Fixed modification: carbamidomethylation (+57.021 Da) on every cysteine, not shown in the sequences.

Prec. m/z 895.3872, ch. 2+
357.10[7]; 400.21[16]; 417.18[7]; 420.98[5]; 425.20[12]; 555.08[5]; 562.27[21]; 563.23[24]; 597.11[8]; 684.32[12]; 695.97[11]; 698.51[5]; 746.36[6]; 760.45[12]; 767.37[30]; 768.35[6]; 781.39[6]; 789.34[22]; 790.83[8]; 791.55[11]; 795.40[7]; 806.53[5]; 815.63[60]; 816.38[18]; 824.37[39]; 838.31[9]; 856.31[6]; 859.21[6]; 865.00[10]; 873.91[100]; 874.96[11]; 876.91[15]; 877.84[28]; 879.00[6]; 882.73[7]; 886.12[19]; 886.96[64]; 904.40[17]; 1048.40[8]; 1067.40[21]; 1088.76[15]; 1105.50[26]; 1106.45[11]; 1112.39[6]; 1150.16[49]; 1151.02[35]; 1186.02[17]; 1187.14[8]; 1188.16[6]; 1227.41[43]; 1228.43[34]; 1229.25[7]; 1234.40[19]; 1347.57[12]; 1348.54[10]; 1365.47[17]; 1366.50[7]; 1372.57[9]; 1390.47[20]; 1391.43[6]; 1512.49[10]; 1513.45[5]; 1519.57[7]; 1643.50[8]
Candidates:
1) (+43.01)-VQEYCYDNIHFMK [0.90]
Modified residues: carbamylation on the N-terminus; Calculated mass: 1788.7600 Da; Error: -0.1 ppm; Cleavages seen: 11 of 12; Source protein: eIF5-mimic protein 1 (BZW2, Q9Y6E2); Residues: 346-358; Measured neutral mass: 1788.760 Da
Labelled peaks: y9 (1227.41), y12++ (824.37), b4 (563.23), y6 (789.34), y8 (1067.40), y4 (562.27), y10 (1390.47), b10 (1365.47), y7 (904.40), b3 (400.21), b10-H2O (1347.57), y3 (425.20), y11++ (760.45), y10++ (695.97), b10-H2O iso1 (1348.54), b11 (1512.49), y10-H2O (1372.57), b12 (1643.50), b10 iso1 (1366.50), y11 (1519.57), y10 iso1 (1391.43), b11 iso1 (1513.45)

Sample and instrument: The sample was prepared from Homo sapiens. The digesting enzyme was trypsin. Spectra were acquired by CID fragmentation; the instrument was Orbitrap Fusion. The fragment scans are low resolution (about ±0.5 m/z).